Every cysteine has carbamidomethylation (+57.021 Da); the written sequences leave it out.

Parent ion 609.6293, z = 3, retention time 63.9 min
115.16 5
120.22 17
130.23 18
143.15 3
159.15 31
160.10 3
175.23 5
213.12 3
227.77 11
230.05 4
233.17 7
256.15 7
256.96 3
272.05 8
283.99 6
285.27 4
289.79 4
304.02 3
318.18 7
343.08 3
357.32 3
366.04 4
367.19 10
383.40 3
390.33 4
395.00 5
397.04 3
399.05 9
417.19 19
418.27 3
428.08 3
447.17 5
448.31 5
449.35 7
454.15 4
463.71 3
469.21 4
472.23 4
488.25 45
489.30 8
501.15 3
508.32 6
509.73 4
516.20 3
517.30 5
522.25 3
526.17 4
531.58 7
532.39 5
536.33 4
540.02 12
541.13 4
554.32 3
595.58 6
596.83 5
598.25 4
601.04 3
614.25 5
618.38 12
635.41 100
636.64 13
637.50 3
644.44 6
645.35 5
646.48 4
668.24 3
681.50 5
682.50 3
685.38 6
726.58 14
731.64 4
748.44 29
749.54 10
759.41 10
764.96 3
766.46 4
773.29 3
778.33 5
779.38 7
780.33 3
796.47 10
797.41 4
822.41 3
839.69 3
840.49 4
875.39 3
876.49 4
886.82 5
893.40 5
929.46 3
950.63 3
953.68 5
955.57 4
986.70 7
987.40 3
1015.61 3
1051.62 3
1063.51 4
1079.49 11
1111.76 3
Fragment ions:
* 175.23 = y1
* 417.19 = y3
* 488.25 = y4
* 635.41 = y5
* 748.44 = y6
* 230.05 = b2
* 367.19 = b3
* 796.47 = b6
* 893.40 = b7
* 1079.49 = b8
* 540.02 = b8++
* 618.38 = y5-NH3
* 213.12 = b2-NH3
* 778.33 = b6-H2O
* 120.22 = imm F
* 159.15 = imm W
* 418.27 = y3 isotope
* 489.30 = y4 isotope
* 749.54 = y6 isotope
* 797.41 = b6 isotope
Peptide candidates: {"QTHWQDPWLFAQNR": "99%"}
Mods: none; Elemental formula: C84H115N25O22; Theoretical neutral mass: 1825.8649 Da; Mass error: +0.7 ppm; Share of listed intensity explained: 47%; Bond coverage: 9 of 13; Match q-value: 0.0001; Species: Methylorubrum extorquens

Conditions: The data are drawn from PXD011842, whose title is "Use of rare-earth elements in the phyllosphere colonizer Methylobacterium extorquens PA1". The sample originates from Methylorubrum extorquens PA1. Peptides were produced with trypsin as the protease. Fragment spectra were generated by HCD and measured on Orbitrap Fusion. The fragment scans are low resolution (about ±0.5 m/z).